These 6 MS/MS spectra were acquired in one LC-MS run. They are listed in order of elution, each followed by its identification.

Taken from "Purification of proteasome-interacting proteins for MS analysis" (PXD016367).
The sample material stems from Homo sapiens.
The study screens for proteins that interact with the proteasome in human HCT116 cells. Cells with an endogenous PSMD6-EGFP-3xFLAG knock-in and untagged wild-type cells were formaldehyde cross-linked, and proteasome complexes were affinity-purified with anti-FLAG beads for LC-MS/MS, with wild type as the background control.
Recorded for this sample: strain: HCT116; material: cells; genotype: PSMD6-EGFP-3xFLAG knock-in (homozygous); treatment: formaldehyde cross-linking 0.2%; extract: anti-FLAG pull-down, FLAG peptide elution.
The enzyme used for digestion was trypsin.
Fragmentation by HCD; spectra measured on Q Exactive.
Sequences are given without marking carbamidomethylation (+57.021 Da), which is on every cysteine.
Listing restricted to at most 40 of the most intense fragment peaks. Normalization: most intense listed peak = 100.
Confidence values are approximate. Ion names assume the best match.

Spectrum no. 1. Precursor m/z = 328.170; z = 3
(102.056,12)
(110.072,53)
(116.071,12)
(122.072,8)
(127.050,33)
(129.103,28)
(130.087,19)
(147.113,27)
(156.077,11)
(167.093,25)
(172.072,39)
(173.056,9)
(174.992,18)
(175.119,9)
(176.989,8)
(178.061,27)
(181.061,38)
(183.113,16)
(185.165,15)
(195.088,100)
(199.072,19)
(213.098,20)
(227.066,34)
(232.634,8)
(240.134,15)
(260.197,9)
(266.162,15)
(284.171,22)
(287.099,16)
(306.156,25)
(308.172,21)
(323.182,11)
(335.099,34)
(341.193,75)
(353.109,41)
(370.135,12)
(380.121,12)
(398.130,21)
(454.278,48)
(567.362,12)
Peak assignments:
- 341.19: y3
- 110.07: imm H
- 454.28: y4
- 227.07: b2-H2O
- 129.10: y1-H2O
- 147.11: y1
- 284.17: y2
- 308.17: int(LGH)
- 398.13: b4-H2O
- 130.09: y1-NH3
- 287.10: int(DGN)
- 266.16: y2-H2O
- 102.06: a1
- 567.36: y5
- 323.18: y3-H2O
Proposed sequence: EDGNILGHK
Certainty: confident
Chemical formula: C41H67N13O15 | Observed mass: 981.488 Da

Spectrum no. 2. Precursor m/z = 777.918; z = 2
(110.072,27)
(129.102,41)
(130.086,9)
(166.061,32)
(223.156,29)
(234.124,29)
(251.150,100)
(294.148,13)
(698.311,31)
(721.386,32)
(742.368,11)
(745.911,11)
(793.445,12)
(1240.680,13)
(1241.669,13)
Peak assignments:
- 251.15: b2
- 129.10: y1-H2O
- 721.39: b6
- 223.16: a2
- 110.07: imm H
- 294.15: y2
- 130.09: y1-NH3
Proposed sequence: LHKNDIAINELM[Oxidation]K
Certainty: fairly confident
Chemical formula: C67H115N19O21S | Observed mass: 1553.821 Da

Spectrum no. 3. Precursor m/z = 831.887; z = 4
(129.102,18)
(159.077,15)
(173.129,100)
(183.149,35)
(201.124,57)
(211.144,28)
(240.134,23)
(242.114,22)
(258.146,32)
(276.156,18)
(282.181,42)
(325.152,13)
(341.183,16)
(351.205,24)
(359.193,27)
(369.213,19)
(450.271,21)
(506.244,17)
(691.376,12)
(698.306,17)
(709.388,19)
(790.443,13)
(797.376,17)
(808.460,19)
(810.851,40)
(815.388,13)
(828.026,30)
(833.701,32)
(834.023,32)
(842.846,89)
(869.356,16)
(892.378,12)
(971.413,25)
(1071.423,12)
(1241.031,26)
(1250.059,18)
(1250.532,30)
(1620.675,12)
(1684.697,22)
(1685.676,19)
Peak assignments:
- 173.13: a2
- 842.85: y15^2
- 201.12: b2
- 282.18: int(PIA)
- 810.85: y15-CH4SO^2
- 183.15: int(PI-CO)
- 258.15: b3
- 833.70: y24^3
- 211.14: int(PI)
- 359.19: b4
- 1241.03: y24-H2O^2
- 971.41: y18^2
- 240.13: b3-H2O
- 242.11: int(PGS)
- 1684.70: y15
- 369.21: int(GTPI)
- 808.46: b9-H2O
- 709.39: b8-H2O
- 276.16: y2
- 1250.06: y24^2
- 129.10: y1-H2O
- 506.24: y4
- 341.18: b4-H2O
- 869.36: y7
- 159.08: int(GT)
- 892.38: y16^2
- 1071.42: y9
Proposed sequence: TVGTPIASVPGSTNTGTVPGSEKDSDSM[Oxidation]ETEEK
Certainty: fairly confident
Chemical formula: C135H222N36O59S | Observed mass: 3323.519 Da

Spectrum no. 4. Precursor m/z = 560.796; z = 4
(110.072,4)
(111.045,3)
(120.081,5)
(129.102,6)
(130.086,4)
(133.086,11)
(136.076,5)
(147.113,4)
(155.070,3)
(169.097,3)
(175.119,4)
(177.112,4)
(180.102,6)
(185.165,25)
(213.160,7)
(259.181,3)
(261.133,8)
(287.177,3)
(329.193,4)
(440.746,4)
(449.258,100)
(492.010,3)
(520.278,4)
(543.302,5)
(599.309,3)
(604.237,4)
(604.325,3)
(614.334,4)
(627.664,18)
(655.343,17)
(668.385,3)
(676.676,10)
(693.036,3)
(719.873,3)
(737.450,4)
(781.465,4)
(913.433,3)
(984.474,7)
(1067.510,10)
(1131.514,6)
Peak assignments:
- 449.26: y8^2
- 185.17: a2
- 627.66: y17^3
- 676.68: y18^3
- 213.16: b2
- 329.19: y3
- 175.12: y1
- 440.75: y8-NH3^2
- 599.31: y5-NH3
- 169.10: int(PA)
- 719.87: y13^2
Proposed sequence: VLM[Oxidation]ATNRPDTLDPALMRPGR
Certainty: fairly confident
Chemical formula: C94H162N30O29S2 | Observed mass: 2239.155 Da

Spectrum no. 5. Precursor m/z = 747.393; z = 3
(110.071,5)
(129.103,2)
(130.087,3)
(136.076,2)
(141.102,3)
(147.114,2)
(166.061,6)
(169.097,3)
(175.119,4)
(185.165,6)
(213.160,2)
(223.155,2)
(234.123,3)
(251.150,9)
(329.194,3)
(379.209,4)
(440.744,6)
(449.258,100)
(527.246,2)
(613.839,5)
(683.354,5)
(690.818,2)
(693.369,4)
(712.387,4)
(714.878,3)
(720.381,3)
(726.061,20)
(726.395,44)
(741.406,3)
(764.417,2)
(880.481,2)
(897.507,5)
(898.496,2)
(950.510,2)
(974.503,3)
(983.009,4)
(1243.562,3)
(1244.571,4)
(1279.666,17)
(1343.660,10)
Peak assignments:
- 449.26: y8^2
- 726.40: p-CH4SO^3 isotope
- 726.06: p-CH4SO^3
- 1279.67: b12-CH4SO
- 1343.66: b12
- 185.17: a2
- 440.74: y8-NH3^2
- 897.51: y8
- 613.84: y11^2
- 175.12: y1
- 712.39: y6-NH3
- 329.19: y3
- 169.10: int(PA)
- 141.10: int(PA-CO)
- 880.48: y8-NH3
- 213.16: b2
- 950.51: b9-CH4SO
Proposed sequence: VLM[Oxidation]ATNRPDTLDPALMRPGR
Certainty: fairly confident
Chemical formula: C94H162N30O29S2 | Observed mass: 2239.157 Da

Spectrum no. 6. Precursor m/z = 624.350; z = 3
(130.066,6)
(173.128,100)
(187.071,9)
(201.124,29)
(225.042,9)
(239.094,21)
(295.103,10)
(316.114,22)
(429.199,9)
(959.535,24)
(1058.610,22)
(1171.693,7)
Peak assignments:
- 173.13: a2
- 201.12: b2
- 959.54: y8
- 1058.61: y9
- 316.11: int(ADE)
- 429.20: int(LADE)
- 187.07: int(AD)
- 1171.69: y10
Proposed sequence: SLADELALVDVLEDKLK
Certainty: fairly confident
Chemical formula: C83H143N19O29 | Observed mass: 1870.028 Da